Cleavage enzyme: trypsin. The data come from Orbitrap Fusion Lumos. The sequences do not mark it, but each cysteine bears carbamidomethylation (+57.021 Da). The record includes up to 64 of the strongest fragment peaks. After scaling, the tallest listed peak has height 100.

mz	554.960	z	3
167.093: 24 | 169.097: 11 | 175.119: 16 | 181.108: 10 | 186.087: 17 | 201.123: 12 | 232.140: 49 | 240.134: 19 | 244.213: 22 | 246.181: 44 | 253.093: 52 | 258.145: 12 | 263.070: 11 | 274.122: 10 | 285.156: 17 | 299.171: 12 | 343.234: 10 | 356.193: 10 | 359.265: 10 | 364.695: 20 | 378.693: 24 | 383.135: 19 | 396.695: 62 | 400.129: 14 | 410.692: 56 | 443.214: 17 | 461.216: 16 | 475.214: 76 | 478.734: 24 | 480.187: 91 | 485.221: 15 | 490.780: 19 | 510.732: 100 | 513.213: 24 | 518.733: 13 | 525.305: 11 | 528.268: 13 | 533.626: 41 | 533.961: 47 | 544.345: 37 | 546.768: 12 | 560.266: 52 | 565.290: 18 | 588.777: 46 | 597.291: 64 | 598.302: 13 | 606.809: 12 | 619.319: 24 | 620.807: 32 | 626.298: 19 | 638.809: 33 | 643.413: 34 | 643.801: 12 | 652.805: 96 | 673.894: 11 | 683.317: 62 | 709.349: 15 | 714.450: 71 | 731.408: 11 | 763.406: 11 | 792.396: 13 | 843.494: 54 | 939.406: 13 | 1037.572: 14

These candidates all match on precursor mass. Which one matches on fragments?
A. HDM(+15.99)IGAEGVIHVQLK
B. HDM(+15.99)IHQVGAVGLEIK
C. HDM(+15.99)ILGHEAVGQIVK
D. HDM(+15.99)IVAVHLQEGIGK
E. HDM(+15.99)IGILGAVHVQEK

Candidate C: HDM(+15.99)ILGHEAVGQIVK.

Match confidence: 99%
Matched peaks: 246.18 (y2) | 359.27 (y3) | 544.35 (y5) | 643.41 (y6) | 714.45 (y7) | 843.49 (y8) | 490.78 (y9++) | 1037.57 (y10) | 763.41 (y14++) | 253.09 (b2) | 400.13 (b3) | 513.21 (b4) | 626.30 (b5) | 683.32 (b6) | 410.69 (b7++) | 475.21 (b8++) | 510.73 (b9++) | 560.27 (b10++) | 588.78 (b11++) | 652.81 (b12++) | 709.35 (b13++) | 731.41 (y14-CH4SO++) | 619.32 (b6-CH4SO) | 643.80 (b12-H2O++) | 485.22 (a4) | 598.30 (a5) | 533.63 (prec-CH4SO+++) | 186.09 (internal GQ) | 263.07 (internal DM(+15.99)) | 285.16 (internal VGQ) | 299.17 (internal GQI) | 356.19 (internal AVGQ) | 533.96 (prec-CH4SO+++ isotope)